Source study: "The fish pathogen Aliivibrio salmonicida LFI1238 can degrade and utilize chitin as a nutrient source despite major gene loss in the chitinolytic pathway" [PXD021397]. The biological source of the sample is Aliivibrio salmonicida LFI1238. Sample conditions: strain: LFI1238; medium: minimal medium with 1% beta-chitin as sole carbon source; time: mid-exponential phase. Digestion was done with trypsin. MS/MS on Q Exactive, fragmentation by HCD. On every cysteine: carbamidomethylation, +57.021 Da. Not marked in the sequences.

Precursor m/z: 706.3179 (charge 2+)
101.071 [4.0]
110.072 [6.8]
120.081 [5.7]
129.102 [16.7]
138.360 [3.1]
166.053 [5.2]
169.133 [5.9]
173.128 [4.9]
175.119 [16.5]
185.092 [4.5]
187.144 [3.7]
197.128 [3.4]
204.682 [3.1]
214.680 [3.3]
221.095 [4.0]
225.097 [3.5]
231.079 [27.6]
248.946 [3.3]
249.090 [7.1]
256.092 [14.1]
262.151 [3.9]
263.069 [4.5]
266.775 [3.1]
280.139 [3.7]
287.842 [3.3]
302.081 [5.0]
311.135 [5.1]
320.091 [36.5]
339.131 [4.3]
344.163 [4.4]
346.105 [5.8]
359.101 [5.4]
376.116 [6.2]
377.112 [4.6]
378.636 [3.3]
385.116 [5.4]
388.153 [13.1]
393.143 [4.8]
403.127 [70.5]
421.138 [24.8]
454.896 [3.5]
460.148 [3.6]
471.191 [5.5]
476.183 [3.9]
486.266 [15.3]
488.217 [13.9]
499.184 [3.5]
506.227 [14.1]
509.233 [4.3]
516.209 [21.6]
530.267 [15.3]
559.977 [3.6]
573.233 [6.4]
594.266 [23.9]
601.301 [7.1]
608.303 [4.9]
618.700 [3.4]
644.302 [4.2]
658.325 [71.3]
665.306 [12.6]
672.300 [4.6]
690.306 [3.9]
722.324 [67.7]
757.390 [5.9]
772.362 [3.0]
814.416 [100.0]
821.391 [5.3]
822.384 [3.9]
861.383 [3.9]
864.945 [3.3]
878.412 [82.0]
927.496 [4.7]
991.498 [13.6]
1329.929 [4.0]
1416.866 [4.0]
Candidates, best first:
1. GDM(ox)TIGVGAGQM(ox)SR - almost certain
Modifications: oxidation on M3 and oxidation on M12; Formula: C54H94N18O22S2; Precursor error: -1.3 ppm; Precursor neutral mass: 1410.621 Da
What each peak is: 175.119 [y1] | 262.151 [y2] | 594.266 [y5] | 665.306 [y6] | 722.324 [y7] | 821.391 [y8] | 878.412 [y9] | 991.498 [y10] | 320.091 [b3] | 421.138 [b4] | 690.306 [b7] | 530.267 [y5-CH4SO] | 601.301 [y6-CH4SO] | 658.325 [y7-CH4SO] | 757.390 [y8-CH4SO] | 814.416 [y9-CH4SO] | 861.383 [y9-NH3] | 927.496 [y10-CH4SO] | 256.092 [b3-CH4SO] | 302.081 [b3-H2O] | 403.127 [b4-H2O] | 516.209 [b5-H2O] | 573.233 [b6-H2O] | 672.300 [b7-H2O] | 393.143 [a4] | 221.095 [int. M(ox)T-CO] | 231.079 [int. M(ox)T-H2O] | 249.090 [int. M(ox)T] | 263.069 [int. DM(ox)] | 101.071 [immonium Q]